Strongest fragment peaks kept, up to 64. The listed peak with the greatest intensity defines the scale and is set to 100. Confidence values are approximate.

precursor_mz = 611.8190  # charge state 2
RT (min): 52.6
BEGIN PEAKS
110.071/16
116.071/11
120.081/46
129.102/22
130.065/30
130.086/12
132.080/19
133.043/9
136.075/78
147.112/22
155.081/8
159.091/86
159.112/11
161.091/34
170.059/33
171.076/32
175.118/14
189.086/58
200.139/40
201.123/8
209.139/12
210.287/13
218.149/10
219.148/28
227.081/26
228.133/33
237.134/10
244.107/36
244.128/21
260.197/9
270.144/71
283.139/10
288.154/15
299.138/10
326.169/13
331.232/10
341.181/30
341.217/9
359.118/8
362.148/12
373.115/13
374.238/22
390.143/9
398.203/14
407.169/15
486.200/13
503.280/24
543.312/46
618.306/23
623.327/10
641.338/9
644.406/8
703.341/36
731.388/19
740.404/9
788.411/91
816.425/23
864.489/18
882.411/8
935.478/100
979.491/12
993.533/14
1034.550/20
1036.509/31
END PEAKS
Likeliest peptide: TSVFGLDENLK
How sure: near certain
Next best: n/a
Formula: C54H87N13O19 | Matched intensity: 40% | Bond coverage: 9 of 10 | From protein: Major vault protein (LOC116290889, A0A6P8HMK9)
Peak assignments:
120.081 → immonium F
129.102 → y1-H2O+
130.086 → y1-NH3+
147.112 → y1+
161.091 → a2+
171.076 → b2-H2O+
189.086 → b2+
260.197 → y2+
270.144 → b3-H2O+
288.154 → b3+
359.118 → internal DEN
374.238 → y3+
503.280 → y4+
618.306 → y5+
731.388 → y6+
788.411 → y7+
935.478 → y8+
1034.550 → y9+
Another precursor seems to contribute: WGYIC(+57.02)PDIAK/2 at m/z 611.80, with y2+ 218.149, b2+ 244.107, y3+ 331.232, b3+ 407.169, y5+ 543.312, y6+ 703.341, y7+ 816.425, y8+ 979.491, y9+ 1036.509

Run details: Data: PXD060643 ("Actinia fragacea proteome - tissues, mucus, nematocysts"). Taxon: Actinia fragacea. Sample conditions: material: nematocysts; extract: SDT buffer protein extract, trypsin digest. The enzyme used for digestion was trypsin. Analysis was carried out on Q Exactive HF.